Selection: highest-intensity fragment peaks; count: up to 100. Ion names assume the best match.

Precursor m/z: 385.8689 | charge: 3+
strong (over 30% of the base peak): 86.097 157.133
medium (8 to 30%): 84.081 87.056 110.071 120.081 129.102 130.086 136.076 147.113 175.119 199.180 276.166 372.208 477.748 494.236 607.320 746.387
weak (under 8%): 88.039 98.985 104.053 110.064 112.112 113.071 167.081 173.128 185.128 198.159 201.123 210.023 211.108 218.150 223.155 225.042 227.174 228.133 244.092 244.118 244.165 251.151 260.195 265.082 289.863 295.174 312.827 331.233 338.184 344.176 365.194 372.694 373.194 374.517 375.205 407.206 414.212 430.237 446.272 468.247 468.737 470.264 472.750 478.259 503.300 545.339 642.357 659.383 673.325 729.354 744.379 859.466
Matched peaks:
y1 +R 175.119
y2 +T 276.166
y3 +M 407.206
y4 +S 494.236
y5 +L 607.320
y6 +H 744.379
y6^2+ 372.694
y8^2+ +SL 472.750
b7^2+ 375.205
a1 87.056
internal SL-CO 173.128
internal SL 201.123
internal LH-CO 223.155
internal LH 251.151
internal SLH 338.184
Imm-L/I 86.097
Imm-M 104.053
Imm-H 110.071
Peptide call: NPSLHLSMTR - 0.99
Chemical formula: C48H82N16O15S
Monoisotopic mass: 1154.5866 Da
Precursor mass error: -1.5 ppm
Explained intensity: 43%
Bond coverage: 7 of 9
Protein match: Nucleolar protein 4 (NOP4, P37838)
Organism: Saccharomyces cerevisiae
Order taken from the database: N1-P2, S3-L4

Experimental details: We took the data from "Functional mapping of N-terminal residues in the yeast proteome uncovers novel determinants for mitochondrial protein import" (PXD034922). The sample under study is from Saccharomyces cerevisiae. Recorded for this sample: strain: BY4741; material: cells; genotype: ARD1-protein A tagged; treatment: bait Ard1p (NatA); extract: IgG affinity purification of translating ribosomes (sel-TRAP). Protease: trypsin. The mass spectrometer used was Q Exactive, with HCD as the fragmentation method.